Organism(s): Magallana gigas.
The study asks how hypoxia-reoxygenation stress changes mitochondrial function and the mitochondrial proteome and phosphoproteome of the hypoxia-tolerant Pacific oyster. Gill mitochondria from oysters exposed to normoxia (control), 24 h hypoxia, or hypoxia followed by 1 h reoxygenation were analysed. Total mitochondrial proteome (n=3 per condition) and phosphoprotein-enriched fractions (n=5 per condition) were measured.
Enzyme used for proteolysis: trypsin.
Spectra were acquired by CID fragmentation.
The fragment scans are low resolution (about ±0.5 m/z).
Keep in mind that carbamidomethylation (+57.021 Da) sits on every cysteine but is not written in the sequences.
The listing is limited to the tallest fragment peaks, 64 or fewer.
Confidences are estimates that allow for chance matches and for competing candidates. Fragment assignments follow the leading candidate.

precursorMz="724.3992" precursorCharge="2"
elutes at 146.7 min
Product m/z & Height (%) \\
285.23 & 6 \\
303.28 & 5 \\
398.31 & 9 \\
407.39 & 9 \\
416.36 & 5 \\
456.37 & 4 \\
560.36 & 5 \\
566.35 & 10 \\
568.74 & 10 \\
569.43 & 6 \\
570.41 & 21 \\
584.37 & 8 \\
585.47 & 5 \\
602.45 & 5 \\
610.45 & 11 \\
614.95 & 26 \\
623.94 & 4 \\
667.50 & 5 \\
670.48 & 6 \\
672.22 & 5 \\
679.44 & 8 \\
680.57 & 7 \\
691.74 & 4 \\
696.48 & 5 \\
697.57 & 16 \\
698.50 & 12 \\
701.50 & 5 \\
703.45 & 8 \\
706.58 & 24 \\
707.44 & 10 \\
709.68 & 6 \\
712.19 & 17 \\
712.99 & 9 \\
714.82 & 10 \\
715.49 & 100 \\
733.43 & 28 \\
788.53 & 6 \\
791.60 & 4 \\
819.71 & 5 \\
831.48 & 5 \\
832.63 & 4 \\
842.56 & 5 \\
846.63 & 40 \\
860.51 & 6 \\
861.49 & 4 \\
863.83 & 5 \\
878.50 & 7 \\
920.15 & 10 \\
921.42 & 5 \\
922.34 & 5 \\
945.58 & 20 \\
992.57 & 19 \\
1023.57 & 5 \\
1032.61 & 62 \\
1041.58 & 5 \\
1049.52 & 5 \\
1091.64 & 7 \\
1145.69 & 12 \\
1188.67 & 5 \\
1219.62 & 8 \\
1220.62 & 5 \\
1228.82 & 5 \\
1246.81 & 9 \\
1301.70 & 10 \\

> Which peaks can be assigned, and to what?
407.39 [y3 +FLK], 570.41 [y4 +Y], 733.43 [y5 +Y], 846.63 [y6 +L], 945.58 [y7 +V], 1032.61 [y8 +S], 1145.69 [y9 +I], 1246.81 [y10 +T], 623.94 [y10(2+)], 303.28 [b3 +SNT], 416.36 [b4 +I], 602.45 [b6 +SV], 878.50 [b8 +LY], 1041.58 [b9 +Y], 1188.67 [b10 +F], 1301.70 [b11 +L], 1228.82 [y10-18], 614.95 [y10-18(2+)], 285.23 [b3-18], 398.31 [b4-18], 584.37 [b6-18], 697.57 [b7-18], 860.51 [b8-18], 1023.57 [b9-18]

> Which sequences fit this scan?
{"SNTISVLYYFLK": 0.90}

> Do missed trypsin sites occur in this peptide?
Zero missed sites.

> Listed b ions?
b3, b4, b6, b8, b9, b10 and b11.